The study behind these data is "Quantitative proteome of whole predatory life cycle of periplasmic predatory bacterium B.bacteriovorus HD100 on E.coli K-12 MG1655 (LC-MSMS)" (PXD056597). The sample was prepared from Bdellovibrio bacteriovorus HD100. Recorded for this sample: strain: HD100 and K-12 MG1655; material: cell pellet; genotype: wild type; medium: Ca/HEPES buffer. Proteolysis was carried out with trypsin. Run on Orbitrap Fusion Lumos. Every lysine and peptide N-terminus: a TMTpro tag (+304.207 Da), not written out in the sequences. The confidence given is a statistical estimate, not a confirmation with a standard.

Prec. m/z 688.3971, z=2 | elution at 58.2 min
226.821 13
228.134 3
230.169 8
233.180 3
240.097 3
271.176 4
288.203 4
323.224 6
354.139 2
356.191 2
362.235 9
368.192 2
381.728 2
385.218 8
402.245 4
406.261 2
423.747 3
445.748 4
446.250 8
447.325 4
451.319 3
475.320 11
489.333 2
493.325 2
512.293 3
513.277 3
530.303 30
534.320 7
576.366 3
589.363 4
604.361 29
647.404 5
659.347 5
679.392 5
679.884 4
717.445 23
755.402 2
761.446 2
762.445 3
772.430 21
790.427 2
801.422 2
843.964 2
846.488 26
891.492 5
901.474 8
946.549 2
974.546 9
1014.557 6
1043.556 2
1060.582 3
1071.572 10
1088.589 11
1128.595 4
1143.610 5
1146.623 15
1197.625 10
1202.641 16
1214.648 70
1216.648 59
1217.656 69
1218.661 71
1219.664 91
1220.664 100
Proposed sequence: GIELEQNLR [99%]
Mods: only the fixed ones
Elemental formula: C53[13C]7H103N15[15N]2O19
Calculated mass: 1374.7792 Da
Mass error: +0.3 ppm
Share of listed intensity explained: 29%
Protein's organism: Bdellovibrio bacteriovorus
Observed mass: 1374.780 Da
Matched peaks:
y(4)	530.30
b(3)	604.36
b(5)	846.49
b(4)	717.45
y(6)	772.43
b(7)	1088.59
b(2)	475.32
b(7)-NH3	1071.57
b(6)	974.55
b(1)	362.24
y(3)-NH3	385.22
y(7)	901.47
y(8)	1014.56
parent-H2O 2+	679.39
y(5)	659.35
y(2)	288.20
parent-NH3 2+	679.88
y(2)-NH3	271.18
a(2)	447.33
y(3)	402.25
a(3)	576.37
y(4)-NH3	513.28
y(4)-H2O	512.29
y(6)-NH3	755.40
int. QNL	356.19
a(6)	946.55